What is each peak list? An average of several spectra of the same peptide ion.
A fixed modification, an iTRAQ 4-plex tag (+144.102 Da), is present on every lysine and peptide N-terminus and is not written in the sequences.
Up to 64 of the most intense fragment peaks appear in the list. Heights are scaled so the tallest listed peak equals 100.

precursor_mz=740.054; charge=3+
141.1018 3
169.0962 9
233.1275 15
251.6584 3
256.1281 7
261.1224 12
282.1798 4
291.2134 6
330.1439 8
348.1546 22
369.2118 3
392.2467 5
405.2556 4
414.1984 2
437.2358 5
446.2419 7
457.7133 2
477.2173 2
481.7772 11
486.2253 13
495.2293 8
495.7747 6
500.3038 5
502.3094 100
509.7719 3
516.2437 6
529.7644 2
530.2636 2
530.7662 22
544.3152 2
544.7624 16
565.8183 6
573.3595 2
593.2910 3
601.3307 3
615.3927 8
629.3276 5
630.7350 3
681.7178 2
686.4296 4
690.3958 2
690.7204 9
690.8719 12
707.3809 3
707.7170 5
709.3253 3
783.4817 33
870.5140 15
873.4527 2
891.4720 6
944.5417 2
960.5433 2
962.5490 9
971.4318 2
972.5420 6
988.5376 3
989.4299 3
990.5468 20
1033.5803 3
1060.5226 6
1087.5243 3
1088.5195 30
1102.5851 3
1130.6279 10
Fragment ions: y1+ +K (291.2134), y2+ +N (405.2556), y3+ +P (502.3094), y3++ (251.6584), y4+ +I (615.3927), y5+ +A (686.4296), y6+ +P (783.4817), y6++ (392.2467), y7+ +S (870.5140), y8+ +Y (1033.5803), y9+ +P (1130.6279), y9++ (565.8183), b7++ (495.2293), b8+ +V (1088.5195), b8++ (544.7624), b9++ +P (593.2910), b3-H2O+ (573.3595), b5-H2O++ (414.1984), b6-H2O++ (457.7133), b7-H3PO4+ (891.4720), b7-H2O+ (971.4318), b7-H3PO4++ (446.2419), b7-H2O++ (486.2253), b8-H3PO4+ (990.5468), b8-H3PO4++ (495.7747), b11-H2O++ (709.3253), a8+ (1060.5226), int. PA-CO (141.1018), int. PA (169.0962), int. PY-CO (233.1275), int. SPA (256.1281), int. PY (261.1224), int. PAI (282.1798), int. PYS-H2O (330.1439), int. PYS (348.1546), int. SPAI (369.2118), int. PYSPA (516.2437), int. PYSPAI (629.3276)
Top candidate: KSSSS[Phospho]SGVPYSPAIPNK, probability 0.35 / KSS[Phospho]SSSGVPYSPAIPNK, probability 0.20 / KSSS[Phospho]SSGVPYSPAIPNK, probability 0.20 / KSSSSS[Phospho]GVPYSPAIPNK, probability 0.15
Positional isomers that this scan does not fully resolve.
Protein: Exocyst complex component 7 (Exoc7, O35250); Residues: 240-256

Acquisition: The sample material stems from Mus musculus. Fragmentation mode: HCD.